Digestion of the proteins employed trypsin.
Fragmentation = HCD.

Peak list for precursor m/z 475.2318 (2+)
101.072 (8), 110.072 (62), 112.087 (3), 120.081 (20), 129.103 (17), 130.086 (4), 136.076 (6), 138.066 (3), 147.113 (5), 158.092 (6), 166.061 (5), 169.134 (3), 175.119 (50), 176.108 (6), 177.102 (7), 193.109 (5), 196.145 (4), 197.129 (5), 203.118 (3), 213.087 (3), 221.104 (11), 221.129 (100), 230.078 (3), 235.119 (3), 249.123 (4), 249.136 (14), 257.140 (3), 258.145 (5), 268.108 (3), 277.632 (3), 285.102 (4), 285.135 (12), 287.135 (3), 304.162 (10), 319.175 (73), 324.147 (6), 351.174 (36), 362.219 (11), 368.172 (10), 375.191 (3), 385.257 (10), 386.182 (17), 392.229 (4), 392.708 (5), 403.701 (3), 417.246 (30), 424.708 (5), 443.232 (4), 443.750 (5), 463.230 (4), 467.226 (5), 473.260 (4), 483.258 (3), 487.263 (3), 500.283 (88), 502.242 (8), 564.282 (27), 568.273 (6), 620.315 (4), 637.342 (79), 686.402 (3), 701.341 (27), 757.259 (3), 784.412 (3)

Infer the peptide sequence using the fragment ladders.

The precursor at m/z 475.2318 with charge 2+ has a neutral mass of 948.449 Da.

y ladder, starting at 19.018 for water plus a proton, read from the C-terminus:
y1 175.119: +156.101 = R
y2 304.162: +129.043 = E
y3 417.246: +113.084 = L/I
y4 564.282: +147.036 = M(+15.99)
y5 701.341: +137.059 = H
Last y ion to MH+: 248.12 = a gap that fits F + T (order open)

b series, N-terminal end first, starting from the mass of a proton (1.007):
b2 249.123: +248.116 = a gap that fits F + T (order open)
b3 386.182: +137.059 = H

So far the sequence reads <gap 248.116>HM[Oxidation]LER, with masses in place of the unread parts. Mass does not tell L from I, so L stands for either.

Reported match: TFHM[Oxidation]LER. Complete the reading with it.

248.116: TF, 248.116 by calculation
Total: 948.449 Da calculated, 948.449 Da from the precursor.

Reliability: almost certain
Peak assignments:
imm. H: 110.072
imm. R-NH3: 112.087
imm. F: 120.081
y1-NH3: 158.092
y1: 175.119
a2: 221.129
b2: 249.123
int FH-CO: 257.140
int HM[Oxidation]: 285.102
int FH: 285.135
y2-NH3: 287.135
y2: 304.162
y5-CH4SO++: 319.175
y5++: 351.174
b3-H2O: 368.172
b3: 386.182
y6-CH4SO++: 392.708
y3: 417.246
y6++: 424.708
parent-CH4SO++: 443.232
y4-CH4SO: 500.283
y4: 564.282
y5-CH4SO: 637.342
y5: 701.341
y6-CH4SO: 784.412